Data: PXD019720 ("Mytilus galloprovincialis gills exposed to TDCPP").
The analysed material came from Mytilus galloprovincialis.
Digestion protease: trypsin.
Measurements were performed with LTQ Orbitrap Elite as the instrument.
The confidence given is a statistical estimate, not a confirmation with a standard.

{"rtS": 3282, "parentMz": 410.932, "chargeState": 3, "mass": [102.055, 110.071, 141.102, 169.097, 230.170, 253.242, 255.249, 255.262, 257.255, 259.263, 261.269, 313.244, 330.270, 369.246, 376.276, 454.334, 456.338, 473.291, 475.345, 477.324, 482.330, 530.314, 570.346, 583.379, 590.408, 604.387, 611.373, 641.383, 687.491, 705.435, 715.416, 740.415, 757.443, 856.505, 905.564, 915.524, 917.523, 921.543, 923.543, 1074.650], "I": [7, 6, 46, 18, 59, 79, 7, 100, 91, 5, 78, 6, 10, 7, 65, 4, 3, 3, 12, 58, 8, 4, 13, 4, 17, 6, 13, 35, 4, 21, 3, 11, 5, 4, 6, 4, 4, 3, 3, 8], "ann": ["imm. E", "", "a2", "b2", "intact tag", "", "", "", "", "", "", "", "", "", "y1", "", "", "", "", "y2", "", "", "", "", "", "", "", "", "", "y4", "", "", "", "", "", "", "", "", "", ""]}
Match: APK[+229.1629]VETK[+229.1629], probability 80%